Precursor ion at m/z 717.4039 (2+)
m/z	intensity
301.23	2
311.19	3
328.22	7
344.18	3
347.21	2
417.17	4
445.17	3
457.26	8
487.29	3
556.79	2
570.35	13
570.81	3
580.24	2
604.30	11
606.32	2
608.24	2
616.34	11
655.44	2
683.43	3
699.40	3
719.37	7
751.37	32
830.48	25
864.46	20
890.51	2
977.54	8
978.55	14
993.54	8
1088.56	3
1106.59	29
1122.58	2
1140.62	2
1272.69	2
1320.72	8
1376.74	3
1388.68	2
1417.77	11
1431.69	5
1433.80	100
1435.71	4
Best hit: LK[+86.0368]ELIFQETAR (probable)
Elemental formula: C65H108N16O20
Monoisotopic mass: 1432.7926 Da
Precursor mass error: +0.5 ppm
Bonds covered: 7 of 10
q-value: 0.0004
Organism: Mus musculus
Neutral mass: 1432.793 Da
Peaks accounted for:
301.23	2	n/a
311.19	3	b2-NH3
328.22	7	b2
344.18	3	n/a
347.21	2	y3
417.17	4	n/a
445.17	3	n/a
457.26	8	b3
487.29	3	n/a
556.79	2	n/a
570.35	13	b4
570.81	3	n/a
580.24	2	n/a
604.30	11	y5
606.32	2	n/a
608.24	2	n/a
616.34	11	n/a
655.44	2	n/a
683.43	3	b5
699.40	3	n/a
719.37	7	n/a
751.37	32	y6
830.48	25	n/a
864.46	20	y7
890.51	2	n/a
977.54	8	y8
978.55	14	n/a
993.54	8	n/a
1088.56	3	y9-H2O
1106.59	29	y9
1122.58	2	n/a
1140.62	2	n/a
1272.69	2	n/a
1320.72	8	y10
1376.74	3	n/a
1388.68	2	n/a
1417.77	11	n/a
1431.69	5	n/a
1433.80	100	precursor
1435.71	4	n/a

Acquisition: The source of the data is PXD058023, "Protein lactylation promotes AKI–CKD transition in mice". The biological material was derived from Mus musculus. Digestion enzyme: trypsin. These spectra were measured on timsTOF Pro. Processing: isotope clusters collapsed and converted to charge 1; other peaks left as measured.